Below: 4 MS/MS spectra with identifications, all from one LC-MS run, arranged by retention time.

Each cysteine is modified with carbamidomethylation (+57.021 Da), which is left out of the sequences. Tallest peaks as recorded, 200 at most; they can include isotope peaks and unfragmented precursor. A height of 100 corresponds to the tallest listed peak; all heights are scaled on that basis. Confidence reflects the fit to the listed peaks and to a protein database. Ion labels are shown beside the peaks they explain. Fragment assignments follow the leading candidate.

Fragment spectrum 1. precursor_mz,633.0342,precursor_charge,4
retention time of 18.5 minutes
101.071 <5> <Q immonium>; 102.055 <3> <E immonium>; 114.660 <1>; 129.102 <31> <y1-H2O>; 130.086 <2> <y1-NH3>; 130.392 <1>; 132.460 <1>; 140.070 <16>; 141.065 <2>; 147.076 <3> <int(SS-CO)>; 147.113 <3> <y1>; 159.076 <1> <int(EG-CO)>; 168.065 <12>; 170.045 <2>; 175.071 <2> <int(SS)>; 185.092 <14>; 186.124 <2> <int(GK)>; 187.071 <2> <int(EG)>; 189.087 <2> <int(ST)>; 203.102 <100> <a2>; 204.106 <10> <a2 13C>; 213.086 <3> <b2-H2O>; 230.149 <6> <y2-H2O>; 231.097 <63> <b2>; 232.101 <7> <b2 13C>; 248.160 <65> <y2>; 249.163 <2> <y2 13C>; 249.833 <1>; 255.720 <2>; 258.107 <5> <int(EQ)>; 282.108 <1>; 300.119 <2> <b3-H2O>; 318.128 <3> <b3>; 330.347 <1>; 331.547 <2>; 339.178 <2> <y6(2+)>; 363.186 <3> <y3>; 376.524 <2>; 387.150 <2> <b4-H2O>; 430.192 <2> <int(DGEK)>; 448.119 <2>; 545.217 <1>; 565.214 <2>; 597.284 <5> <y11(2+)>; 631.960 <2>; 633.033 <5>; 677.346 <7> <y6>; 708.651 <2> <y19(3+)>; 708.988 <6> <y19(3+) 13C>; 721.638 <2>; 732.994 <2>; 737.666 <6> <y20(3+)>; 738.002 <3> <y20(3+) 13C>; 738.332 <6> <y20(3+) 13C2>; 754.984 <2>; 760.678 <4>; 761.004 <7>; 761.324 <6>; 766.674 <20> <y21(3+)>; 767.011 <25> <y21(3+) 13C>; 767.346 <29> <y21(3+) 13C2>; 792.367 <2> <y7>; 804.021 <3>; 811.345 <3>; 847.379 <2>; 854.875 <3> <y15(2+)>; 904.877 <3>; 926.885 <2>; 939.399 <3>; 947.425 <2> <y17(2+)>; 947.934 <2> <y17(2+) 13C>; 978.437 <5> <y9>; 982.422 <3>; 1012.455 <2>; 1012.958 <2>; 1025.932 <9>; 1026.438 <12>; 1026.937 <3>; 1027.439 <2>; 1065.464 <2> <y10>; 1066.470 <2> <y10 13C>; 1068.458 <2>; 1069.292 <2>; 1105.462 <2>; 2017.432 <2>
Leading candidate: TESSTEGKEQEEKSGEDGEKDTK with an M+1 precursor - probable
PTMs: none | Monoisotopic mass: 2527.1045 Da | From protein: Matrin-3 (MATR3, P43243)

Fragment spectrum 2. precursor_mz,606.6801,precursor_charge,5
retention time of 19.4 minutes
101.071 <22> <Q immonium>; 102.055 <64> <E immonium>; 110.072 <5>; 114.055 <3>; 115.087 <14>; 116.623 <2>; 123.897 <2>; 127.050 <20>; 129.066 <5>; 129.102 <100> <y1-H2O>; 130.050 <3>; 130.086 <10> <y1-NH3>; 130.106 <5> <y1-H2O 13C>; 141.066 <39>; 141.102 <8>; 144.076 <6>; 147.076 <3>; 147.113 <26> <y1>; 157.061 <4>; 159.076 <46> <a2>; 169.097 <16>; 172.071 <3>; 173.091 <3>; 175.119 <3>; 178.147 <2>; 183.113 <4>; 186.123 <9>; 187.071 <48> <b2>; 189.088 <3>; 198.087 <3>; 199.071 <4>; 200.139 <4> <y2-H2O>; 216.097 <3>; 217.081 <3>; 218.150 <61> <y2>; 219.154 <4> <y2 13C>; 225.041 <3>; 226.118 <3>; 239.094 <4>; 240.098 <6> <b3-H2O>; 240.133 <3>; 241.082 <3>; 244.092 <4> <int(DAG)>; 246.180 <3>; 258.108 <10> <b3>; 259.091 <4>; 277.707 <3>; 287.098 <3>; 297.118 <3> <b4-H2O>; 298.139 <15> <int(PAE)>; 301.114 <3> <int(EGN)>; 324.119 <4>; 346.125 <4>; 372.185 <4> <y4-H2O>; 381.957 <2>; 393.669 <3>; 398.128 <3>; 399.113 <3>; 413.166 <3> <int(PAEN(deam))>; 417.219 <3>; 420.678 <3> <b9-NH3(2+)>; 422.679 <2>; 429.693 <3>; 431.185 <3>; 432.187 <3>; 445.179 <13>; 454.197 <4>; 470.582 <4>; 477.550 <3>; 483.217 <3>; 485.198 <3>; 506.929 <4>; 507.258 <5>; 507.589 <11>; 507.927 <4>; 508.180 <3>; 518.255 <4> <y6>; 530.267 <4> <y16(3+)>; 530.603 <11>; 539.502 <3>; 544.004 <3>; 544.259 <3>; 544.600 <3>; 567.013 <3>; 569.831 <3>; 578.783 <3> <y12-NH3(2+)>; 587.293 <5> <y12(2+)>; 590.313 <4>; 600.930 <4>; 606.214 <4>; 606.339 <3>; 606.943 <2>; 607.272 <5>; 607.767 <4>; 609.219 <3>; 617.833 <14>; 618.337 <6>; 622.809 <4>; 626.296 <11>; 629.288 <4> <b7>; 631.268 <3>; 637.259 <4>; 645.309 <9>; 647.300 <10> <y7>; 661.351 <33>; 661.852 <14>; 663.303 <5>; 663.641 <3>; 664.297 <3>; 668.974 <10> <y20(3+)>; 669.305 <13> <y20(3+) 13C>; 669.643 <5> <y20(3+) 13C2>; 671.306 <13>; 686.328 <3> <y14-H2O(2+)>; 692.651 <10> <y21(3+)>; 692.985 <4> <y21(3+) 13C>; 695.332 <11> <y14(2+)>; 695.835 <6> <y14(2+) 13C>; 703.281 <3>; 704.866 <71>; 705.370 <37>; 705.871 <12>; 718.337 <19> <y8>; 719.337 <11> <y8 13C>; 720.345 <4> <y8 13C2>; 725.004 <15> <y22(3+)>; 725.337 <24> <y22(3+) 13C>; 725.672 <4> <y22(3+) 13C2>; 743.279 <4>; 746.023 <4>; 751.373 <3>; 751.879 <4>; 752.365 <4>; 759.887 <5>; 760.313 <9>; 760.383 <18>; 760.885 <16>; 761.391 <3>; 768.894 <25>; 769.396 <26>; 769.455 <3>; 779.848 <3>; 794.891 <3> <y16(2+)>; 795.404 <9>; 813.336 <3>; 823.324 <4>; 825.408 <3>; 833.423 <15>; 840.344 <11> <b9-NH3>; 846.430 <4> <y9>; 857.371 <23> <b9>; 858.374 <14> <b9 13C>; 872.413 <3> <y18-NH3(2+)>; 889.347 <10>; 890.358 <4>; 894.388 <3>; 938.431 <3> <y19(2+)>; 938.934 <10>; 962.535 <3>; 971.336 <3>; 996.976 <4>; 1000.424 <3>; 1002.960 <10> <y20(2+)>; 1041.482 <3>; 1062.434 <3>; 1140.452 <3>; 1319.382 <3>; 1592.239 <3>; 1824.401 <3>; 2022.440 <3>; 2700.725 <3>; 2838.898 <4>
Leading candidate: ADAGKEGNNPAEN(deam)GDAKTDQAQKAEGAGDAK - confident
PTMs: deamidation on N13 | Monoisotopic mass: 3028.3606 Da | From protein: Non-histone chromosomal protein HMG-17 (HMGN2, P05204)

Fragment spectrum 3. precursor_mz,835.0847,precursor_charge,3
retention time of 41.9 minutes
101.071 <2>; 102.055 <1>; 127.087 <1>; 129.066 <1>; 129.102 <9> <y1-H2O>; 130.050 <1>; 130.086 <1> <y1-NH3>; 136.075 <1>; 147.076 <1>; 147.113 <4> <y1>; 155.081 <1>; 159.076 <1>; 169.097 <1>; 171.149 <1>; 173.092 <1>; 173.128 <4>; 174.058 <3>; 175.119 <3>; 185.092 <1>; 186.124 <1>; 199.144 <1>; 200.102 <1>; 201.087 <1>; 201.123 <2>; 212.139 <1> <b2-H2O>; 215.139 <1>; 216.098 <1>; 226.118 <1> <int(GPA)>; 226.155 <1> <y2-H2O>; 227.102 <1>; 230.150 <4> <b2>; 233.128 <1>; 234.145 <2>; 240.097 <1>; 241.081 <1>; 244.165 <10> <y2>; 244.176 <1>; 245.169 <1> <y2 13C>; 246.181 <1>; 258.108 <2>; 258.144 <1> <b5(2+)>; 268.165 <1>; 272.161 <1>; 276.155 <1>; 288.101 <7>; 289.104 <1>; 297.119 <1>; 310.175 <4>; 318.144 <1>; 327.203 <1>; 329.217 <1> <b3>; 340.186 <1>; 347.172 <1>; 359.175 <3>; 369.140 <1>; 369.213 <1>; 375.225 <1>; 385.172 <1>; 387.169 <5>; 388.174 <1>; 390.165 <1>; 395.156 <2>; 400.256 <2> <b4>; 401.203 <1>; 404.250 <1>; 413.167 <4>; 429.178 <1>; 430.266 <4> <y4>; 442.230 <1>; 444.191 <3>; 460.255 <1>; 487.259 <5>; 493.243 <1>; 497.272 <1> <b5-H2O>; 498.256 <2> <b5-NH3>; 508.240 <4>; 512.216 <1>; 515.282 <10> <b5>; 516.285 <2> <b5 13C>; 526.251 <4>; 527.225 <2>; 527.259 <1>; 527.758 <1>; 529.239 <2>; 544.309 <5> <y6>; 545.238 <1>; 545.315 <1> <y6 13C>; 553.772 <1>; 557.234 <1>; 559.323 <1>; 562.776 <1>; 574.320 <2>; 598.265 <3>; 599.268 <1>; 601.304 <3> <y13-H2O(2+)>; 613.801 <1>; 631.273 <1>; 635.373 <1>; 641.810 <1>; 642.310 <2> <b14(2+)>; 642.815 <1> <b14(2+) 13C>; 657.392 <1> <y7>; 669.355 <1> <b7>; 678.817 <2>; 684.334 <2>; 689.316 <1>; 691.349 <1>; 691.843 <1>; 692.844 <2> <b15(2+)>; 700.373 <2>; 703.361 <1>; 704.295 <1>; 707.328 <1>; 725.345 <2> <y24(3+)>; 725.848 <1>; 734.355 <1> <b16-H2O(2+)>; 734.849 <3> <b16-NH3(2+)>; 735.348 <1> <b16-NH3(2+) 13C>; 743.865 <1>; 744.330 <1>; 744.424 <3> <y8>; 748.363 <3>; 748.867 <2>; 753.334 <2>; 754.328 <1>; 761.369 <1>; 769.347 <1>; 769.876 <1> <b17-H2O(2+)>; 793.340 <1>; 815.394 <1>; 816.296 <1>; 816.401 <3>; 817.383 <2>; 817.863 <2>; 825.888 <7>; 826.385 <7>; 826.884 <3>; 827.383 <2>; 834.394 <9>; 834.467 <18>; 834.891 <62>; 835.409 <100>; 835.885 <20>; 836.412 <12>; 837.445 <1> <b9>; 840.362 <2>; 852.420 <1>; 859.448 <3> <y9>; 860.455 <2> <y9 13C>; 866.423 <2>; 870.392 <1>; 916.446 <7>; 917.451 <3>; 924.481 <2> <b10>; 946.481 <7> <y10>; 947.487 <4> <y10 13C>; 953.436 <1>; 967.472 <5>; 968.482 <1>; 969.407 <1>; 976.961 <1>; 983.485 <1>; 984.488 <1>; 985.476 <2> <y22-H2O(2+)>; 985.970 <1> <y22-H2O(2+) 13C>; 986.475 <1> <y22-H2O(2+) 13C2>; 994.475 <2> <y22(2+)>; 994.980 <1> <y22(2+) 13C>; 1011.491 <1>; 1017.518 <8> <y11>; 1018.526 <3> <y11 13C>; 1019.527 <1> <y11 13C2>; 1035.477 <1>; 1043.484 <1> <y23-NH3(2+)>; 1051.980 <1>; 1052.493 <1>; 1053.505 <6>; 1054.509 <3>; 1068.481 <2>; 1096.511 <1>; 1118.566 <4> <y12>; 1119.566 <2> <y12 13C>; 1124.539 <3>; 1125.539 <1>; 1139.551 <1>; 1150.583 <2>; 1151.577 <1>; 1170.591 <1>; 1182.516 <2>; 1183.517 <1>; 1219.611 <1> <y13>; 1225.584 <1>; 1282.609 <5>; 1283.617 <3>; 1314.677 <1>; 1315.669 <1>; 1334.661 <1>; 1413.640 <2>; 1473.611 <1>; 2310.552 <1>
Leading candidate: TKVADPGPASTGSNTTASDSLGGSVPK with an M+1 precursor - probable
PTMs: none | Monoisotopic mass: 2501.2245 Da | From protein: Ras-responsive element-binding protein 1 (RREB1, Q92766)

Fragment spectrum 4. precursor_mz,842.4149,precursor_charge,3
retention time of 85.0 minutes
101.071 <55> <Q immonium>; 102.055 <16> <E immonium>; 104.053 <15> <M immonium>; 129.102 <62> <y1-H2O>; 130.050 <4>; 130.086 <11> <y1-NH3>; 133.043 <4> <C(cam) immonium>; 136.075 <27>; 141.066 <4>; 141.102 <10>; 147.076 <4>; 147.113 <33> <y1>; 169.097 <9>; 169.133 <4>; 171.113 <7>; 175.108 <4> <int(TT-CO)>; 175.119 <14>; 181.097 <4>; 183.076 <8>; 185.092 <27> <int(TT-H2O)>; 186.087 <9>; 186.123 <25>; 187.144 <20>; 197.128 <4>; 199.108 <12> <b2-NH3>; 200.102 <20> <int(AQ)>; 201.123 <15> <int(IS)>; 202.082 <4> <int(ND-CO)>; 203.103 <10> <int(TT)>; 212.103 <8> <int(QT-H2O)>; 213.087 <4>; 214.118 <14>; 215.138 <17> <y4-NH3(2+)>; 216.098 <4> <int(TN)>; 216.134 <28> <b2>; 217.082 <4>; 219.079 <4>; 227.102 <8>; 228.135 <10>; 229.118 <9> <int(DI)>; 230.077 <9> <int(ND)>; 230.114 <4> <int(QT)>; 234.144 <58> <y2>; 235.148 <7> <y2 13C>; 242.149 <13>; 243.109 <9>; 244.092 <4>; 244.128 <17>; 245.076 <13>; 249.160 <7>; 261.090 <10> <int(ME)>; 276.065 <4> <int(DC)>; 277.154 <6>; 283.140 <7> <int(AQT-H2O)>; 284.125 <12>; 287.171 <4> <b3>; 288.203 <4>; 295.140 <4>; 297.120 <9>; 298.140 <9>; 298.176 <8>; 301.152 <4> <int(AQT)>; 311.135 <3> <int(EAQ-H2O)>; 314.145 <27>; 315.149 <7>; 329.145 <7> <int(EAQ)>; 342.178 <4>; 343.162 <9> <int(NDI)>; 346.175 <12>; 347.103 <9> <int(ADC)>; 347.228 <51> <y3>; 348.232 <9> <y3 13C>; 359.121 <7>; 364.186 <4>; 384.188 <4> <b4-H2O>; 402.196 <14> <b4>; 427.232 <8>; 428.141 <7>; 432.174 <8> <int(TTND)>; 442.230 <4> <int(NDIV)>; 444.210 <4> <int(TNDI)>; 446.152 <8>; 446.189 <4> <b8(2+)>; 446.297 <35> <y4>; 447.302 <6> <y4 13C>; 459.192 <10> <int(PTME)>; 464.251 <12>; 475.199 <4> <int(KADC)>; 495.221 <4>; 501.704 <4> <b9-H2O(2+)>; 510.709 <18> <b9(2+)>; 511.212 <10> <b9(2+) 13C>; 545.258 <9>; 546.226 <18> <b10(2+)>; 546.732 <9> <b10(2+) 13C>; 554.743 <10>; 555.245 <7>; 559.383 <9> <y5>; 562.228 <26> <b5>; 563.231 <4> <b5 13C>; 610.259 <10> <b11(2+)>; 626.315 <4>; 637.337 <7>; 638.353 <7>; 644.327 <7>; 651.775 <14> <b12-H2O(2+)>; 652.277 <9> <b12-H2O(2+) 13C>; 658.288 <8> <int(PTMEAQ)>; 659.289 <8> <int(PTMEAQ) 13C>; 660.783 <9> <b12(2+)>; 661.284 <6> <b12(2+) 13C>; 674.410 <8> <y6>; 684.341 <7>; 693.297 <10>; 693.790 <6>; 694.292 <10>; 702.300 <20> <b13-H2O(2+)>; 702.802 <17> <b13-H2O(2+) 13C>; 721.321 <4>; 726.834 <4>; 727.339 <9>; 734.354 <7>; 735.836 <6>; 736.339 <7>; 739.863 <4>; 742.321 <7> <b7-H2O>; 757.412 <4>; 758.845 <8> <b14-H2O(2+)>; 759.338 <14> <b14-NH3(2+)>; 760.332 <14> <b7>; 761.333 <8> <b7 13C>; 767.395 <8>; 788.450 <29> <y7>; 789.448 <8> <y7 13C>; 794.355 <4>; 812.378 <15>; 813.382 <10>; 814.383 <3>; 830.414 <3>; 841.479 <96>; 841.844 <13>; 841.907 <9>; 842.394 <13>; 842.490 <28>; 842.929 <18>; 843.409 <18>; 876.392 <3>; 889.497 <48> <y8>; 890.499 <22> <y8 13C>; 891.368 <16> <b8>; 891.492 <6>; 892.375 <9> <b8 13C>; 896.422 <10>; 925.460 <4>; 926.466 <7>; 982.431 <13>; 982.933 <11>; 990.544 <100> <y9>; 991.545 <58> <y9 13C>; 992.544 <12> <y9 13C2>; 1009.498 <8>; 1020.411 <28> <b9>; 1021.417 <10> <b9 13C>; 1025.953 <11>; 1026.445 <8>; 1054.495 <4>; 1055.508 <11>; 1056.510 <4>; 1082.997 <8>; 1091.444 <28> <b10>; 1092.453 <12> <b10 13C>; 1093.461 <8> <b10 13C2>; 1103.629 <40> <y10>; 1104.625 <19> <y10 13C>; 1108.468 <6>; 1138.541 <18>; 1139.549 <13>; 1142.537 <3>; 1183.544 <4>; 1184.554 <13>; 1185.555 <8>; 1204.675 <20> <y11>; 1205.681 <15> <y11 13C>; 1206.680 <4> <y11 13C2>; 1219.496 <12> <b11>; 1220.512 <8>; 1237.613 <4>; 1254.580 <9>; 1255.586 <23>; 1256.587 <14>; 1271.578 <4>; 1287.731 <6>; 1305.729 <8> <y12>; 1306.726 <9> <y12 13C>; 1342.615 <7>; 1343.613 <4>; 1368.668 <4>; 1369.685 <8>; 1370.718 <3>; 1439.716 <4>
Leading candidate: SKADCPTMEAQTTLTTNDIVISK with an M+1 precursor - probable
PTMs: only the fixed ones | Monoisotopic mass: 2523.2197 Da | From protein: Protein Red (IK, Q13123)

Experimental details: Organism of origin: Homo sapiens. Recorded for this sample: method: strong cation exchange fractionation; extract: strong cation exchange peptide fraction; fraction: SCX fraction 3. The protease used was trypsin. Peptide fragmentation: HCD.